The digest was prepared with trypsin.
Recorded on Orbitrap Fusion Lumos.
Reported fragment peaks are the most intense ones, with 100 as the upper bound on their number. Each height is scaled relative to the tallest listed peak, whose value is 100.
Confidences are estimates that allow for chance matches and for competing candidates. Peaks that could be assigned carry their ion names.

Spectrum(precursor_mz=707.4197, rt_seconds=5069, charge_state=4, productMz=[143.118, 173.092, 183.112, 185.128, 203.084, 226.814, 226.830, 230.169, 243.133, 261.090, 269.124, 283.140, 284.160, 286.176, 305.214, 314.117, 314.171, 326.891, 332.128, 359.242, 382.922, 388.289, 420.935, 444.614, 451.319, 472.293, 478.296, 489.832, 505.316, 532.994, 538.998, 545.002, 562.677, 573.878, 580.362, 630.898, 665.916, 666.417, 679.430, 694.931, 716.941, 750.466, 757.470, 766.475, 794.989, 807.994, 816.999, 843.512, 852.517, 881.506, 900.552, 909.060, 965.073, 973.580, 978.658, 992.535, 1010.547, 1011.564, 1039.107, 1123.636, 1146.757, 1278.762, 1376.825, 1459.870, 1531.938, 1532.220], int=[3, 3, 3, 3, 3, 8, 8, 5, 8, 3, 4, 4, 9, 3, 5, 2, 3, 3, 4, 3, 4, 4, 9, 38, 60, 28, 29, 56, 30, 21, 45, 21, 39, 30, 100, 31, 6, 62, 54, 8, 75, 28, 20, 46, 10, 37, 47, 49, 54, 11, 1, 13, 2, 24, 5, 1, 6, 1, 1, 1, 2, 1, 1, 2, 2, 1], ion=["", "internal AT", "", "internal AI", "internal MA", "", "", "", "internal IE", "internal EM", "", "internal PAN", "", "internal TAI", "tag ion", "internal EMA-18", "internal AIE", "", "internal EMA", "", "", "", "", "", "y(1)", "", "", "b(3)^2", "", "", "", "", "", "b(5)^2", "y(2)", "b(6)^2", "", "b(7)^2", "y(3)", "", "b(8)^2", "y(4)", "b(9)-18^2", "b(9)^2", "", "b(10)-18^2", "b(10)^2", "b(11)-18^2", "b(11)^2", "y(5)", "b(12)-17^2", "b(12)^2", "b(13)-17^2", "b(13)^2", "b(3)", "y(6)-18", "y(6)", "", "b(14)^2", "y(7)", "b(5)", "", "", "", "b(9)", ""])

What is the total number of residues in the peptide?
Length: 18 residues.

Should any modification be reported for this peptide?
Modified: yes (a TMTpro tag on the N-terminus, a TMTpro tag on K2 and a TMTpro tag on K18).

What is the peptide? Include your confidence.
(+304.21)-LK(+304.21)QPANATVTAIEMAVEK(+304.21)
Probability: 0.99

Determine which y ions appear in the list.
y1, y2, y3, y4, y5, y6 and y7.

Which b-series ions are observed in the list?
b3, b5, b6, b7, b8, b9, b10, b11, b12, b13 and b14.